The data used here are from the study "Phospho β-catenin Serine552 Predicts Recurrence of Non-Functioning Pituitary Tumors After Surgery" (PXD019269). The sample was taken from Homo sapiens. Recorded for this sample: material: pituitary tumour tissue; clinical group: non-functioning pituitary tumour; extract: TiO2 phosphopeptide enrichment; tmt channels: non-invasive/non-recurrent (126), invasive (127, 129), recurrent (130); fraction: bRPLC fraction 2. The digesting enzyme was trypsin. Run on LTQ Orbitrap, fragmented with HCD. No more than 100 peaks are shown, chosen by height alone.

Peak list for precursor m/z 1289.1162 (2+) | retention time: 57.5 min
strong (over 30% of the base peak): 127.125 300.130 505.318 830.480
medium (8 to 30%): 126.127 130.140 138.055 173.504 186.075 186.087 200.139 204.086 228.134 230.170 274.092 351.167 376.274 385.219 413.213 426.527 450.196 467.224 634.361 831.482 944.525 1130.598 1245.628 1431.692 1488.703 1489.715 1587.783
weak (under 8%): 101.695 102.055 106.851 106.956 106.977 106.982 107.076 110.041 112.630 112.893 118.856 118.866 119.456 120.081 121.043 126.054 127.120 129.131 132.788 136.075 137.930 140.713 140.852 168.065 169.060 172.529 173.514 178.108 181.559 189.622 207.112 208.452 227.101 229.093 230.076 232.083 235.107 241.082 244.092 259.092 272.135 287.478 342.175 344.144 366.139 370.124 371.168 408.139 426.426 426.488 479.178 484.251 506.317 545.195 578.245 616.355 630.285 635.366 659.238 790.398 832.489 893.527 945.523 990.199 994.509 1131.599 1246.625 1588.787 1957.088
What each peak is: y1 +K[TMT6plex] at 376.274 | y2 +E at 505.318 | y3 +E at 634.361 | y5 +PV at 830.480 | y6 +N at 944.525 | y7 +W at 1130.598 | y8 +D at 1245.628 | y10 +GE at 1431.692 | y11 +G at 1488.703 | y12 +V at 1587.783 | b2 +AN at 186.087 | b3 +N at 300.130 | b4 +I at 413.213 | b5 +A at 484.251 | y3-H2O at 616.355 | b2-NH3 at 169.060 | b5-NH3 at 467.224 | b6-NH3 at 630.285 | a3 at 272.135 | a4 at 385.219 | internal NI-CO at 200.139 | internal AY-CO at 207.112 | internal NI at 228.134 | internal NN at 229.093 | internal AY at 235.107 | internal EE-H2O at 241.082 | internal GGE at 244.092 | internal EE at 259.092 | internal NNI at 342.175 | internal EDV at 344.144 | internal YED at 408.139 | internal AYED at 479.178 | internal EDWN at 545.195 | imm. E at 102.055 | imm. Y at 136.075 | cleaved tag at 230.170 | reporter ion at 126.127 | reporter ion at 127.120 | reporter ion at 127.125 | reporter ion at 129.131 | reporter ion at 130.140 | y2 iso1 at 506.317 | y3 iso1 at 635.366 | y5 iso1 at 831.482 | y5 iso2 at 832.489 | y6 iso1 at 945.523 | y7 iso1 at 1131.599 | y8 iso1 at 1246.625 | y11 iso1 at 1489.715 | y12 iso1 at 1588.787
Putative peptide: ANNIAYEDVVGGEDWNPVEEK[TMT6plex]
Assignment confidence: confident
Also possible: none close
PTMs: a TMT 6/10/11-plex tag on K21 | Theoretical neutral mass: 2576.2234 Da | Mass error: -2.1 ppm | Explained intensity: 72% | Cleavages seen: 14 of 20 | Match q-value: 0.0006 | Protein: Secretogranin-2 (SCG2, P13521) | Protein's organism: Homo sapiens